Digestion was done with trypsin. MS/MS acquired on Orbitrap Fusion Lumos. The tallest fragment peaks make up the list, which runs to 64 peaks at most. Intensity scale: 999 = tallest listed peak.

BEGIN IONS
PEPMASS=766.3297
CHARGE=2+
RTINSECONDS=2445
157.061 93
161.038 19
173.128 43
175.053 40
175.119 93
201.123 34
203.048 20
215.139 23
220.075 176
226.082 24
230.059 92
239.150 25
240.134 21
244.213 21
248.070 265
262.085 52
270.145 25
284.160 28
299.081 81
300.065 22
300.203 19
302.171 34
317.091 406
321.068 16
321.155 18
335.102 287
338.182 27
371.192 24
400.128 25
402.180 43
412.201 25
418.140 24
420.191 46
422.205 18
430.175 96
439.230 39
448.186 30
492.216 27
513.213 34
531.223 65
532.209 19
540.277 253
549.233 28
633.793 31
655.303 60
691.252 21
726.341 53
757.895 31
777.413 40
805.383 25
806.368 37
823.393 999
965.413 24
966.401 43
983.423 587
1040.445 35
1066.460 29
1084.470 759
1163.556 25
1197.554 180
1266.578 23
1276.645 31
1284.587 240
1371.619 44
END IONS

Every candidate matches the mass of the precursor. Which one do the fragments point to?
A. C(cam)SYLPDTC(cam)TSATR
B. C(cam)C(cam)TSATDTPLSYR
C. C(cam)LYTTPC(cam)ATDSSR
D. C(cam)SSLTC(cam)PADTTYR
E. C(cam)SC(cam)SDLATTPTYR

D, peptide C(cam)SSLTC(cam)PADTTYR. Series b and y, matched ions: 4 for A, 4 for B, 2 for C, 18 for D and 6 for E.

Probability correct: 99%
Labelled peaks:
- y1, 175.119
- y2, 338.182
- y3, 439.230
- y4, 540.277
- y5, 655.303
- y6, 726.341
- y7, 823.393
- y7 2+, 412.201
- y8, 983.423
- y8 2+, 492.216
- y9, 1084.470
- y10, 1197.554
- y11, 1284.587
- y12, 1371.619
- b2, 248.070
- b3, 335.102
- b4, 448.186
- b5, 549.233
- y2-NH3, 321.155
- y3-NH3, 422.205
- y7-H2O, 805.383
- y7-NH3, 806.368
- y8-H2O, 965.413
- y8-NH3, 966.401
- y9-H2O, 1066.460
- y11-H2O, 1266.578
- y11-H2O 2+, 633.793
- b2-H2O, 230.059
- b3-H2O, 317.091
- b4-H2O, 430.175
- b5-H2O, 531.223
- b6-H2O, 691.252
- a2, 220.075
- a4, 420.191
- SL-CO internal, 173.128
- SL internal, 201.123
- LT internal, 215.139
- TC(cam) internal, 262.085
- SLT-H2O internal, 284.160
- SLT internal, 302.171